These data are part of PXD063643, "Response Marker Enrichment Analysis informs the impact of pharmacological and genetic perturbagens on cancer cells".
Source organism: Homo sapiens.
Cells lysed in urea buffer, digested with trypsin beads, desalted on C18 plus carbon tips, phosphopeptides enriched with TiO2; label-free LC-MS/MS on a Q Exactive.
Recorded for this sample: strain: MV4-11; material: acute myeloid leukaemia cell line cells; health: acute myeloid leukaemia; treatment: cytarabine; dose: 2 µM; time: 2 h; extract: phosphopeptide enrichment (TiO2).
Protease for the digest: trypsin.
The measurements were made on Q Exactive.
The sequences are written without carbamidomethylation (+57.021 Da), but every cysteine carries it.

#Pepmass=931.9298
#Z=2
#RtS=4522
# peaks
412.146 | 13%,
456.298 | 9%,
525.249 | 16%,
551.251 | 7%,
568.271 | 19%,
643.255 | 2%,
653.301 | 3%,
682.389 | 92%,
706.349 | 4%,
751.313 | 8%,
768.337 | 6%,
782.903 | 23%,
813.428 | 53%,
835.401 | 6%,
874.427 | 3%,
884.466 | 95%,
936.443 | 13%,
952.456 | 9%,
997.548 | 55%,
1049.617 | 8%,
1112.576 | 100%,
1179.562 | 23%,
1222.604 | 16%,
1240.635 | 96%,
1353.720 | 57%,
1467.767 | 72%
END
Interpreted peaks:
| m/z | ion |
|---|---|
| 456.298 | y4 |
| 525.249 | b5-H3PO4 |
| 568.271 | PNLQD internal |
| 653.301 | b6-H3PO4 |
| 682.389 | y6 |
| 768.337 | b7-H3PO4 |
| 782.903 | y14++ |
| 813.428 | y7 |
| 884.466 | y8 |
| 952.456 | b9-H3PO4 |
| 997.548 | y9 |
| 1112.576 | y10 |
| 1240.635 | y11 |
| 1353.720 | y12 |
| 1467.767 | y13 |
Leading candidate: S[+79.9663]MPNLQDIAMPELAPR
How sure: high, 99%
PTMs: phosphorylation on S1
Elemental formula: C76H128N21O27PS2
Calculated monoisotopic mass: 1861.8468 Da
Mass error: -0.9 ppm
Explained intensity: 87%
Taxon: Homo sapiens